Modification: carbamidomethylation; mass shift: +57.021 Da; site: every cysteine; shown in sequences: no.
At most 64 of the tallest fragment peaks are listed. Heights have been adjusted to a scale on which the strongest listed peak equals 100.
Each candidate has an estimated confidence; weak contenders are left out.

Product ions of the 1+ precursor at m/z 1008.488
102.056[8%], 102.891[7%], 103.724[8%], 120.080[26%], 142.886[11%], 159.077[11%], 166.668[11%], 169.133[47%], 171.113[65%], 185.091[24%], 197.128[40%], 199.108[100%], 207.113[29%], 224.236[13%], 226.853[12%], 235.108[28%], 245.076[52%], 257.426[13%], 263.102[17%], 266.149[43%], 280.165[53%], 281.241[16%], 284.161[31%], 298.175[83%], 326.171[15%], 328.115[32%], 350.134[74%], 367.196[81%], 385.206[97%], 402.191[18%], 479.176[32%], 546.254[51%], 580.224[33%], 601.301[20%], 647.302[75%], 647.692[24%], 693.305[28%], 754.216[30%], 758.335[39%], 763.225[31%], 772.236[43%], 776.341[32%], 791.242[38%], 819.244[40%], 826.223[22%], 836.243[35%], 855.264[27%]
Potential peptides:
1) TPVSFDETL: very strong
Share of listed intensity explained: 52% | Protein match: Centromere-associated protein E (CENPE, Q02224) | Residues: 309-317 | Taxon: Homo sapiens | Neutral mass: 1007.481 Da
What each peak is: 199.108 b2, 298.175 b3, 385.206 b4, 647.302 b6, 776.341 b7, 693.305 y6-H2O, 367.196 b4-H2O, 758.335 b7-H2O, 171.113 a2, 266.149 int(PVS-H2O), 284.161 int(PVS), 350.134 int(SFD), 479.176 int(SFDE), 546.254 int(PVSFD), 102.056 imm(E), 120.080 imm(F)

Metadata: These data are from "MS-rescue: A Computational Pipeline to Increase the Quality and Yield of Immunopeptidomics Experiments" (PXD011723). Sample from Homo sapiens. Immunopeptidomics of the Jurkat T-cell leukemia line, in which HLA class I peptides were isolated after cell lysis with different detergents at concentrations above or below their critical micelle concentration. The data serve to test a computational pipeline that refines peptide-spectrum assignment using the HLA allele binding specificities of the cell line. Note that the peptides were measured with no protease digestion. Data acquired on Orbitrap Fusion Lumos.